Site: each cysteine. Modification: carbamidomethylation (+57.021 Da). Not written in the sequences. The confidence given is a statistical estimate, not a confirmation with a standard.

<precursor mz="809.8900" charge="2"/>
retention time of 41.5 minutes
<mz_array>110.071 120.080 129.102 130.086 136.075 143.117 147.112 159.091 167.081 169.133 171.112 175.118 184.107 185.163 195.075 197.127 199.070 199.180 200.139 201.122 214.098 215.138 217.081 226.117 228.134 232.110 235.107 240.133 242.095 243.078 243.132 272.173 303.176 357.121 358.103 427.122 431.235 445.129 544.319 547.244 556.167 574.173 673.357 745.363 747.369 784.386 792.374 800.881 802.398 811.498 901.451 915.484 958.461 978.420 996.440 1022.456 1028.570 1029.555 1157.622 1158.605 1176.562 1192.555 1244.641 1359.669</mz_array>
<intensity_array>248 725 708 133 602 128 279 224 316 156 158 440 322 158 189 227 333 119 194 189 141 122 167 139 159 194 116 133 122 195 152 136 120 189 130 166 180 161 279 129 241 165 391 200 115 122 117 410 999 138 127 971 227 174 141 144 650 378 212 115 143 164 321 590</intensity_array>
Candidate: QMDSELIEELQQR
Est. probability: 99%
Chemical formula: C66H111N19O26S
Share of listed intensity explained: 46%
Backbone bonds with an ion: 11 of 12
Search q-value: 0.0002
Peak labels:
175.12 → y1
303.18 → y2
431.24 → y3
544.32 → y4
673.36 → y5
802.40 → y6
915.48 → y7
1028.57 → y8
1157.62 → y9
1244.64 → y10
1359.67 → y11
784.39 → y6-H2O
242.10 → b2-H2O
243.08 → b2-NH3
357.12 → b3-H2O
358.10 → b3-NH3
574.17 → b5-NH3
232.11 → a2
800.88 → precursor-H2O 2+
199.07 → SE-H2O internal
215.14 → EL-CO internal
217.08 → SE internal
243.13 → EL internal

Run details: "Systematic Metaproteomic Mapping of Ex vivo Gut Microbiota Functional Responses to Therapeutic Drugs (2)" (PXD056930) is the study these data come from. Recorded for this sample: organism: human gut metagenome; material: feces (ex vivo cultured gut microbiota). The enzyme used for digestion was trypsin. Acquisition: HCD on Orbitrap Exploris 480.